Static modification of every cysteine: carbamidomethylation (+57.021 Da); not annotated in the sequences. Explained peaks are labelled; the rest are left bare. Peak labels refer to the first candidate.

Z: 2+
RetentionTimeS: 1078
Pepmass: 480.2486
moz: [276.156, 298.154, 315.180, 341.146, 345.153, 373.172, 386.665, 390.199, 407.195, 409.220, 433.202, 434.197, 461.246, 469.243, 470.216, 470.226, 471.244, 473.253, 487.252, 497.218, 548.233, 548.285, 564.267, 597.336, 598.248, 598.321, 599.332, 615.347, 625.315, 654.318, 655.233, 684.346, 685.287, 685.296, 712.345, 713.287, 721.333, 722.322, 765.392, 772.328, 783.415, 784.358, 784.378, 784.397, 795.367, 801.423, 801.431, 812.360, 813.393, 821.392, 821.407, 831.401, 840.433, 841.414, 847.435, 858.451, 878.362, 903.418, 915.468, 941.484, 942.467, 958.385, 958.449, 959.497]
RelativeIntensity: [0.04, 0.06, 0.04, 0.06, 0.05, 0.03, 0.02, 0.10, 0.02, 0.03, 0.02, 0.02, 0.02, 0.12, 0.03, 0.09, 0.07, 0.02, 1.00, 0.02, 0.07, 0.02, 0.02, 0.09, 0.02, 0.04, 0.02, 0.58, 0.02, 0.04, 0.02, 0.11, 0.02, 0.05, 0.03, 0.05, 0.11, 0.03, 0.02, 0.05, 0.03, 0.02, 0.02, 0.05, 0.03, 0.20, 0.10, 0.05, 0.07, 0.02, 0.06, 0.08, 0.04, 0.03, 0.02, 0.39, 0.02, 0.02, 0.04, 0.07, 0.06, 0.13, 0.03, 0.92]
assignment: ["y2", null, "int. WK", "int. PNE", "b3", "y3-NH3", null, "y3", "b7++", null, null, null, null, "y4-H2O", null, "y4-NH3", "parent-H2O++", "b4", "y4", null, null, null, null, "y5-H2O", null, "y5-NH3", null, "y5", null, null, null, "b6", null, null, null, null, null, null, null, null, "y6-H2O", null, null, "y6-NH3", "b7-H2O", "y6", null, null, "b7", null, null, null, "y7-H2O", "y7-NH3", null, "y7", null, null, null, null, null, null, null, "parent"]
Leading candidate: TGWKPNEK, 99%
Calculated monoisotopic mass: 958.4872 Da
Precursor mass error: -4.8 ppm
Explained intensity: 73%
Cleavages seen: 7 of 7
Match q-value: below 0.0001
Protein: Gliding motility lipoprotein GldJ (gldJ, A0A3M7TE84)
Protein positions: 39-46
Measured neutral mass: 958.483 Da
Residues whose order the peaks leave open: none

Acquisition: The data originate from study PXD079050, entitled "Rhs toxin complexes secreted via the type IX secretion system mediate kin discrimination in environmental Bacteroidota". Organism(s): Chryseobacterium nematophagum. Recorded for this sample: material: culture supernatant (secreted proteins); genotype: wild type; time: overnight culture; extract: TCA precipitation. Proteins were proteolysed with trypsin. Data acquired on timsTOF HT.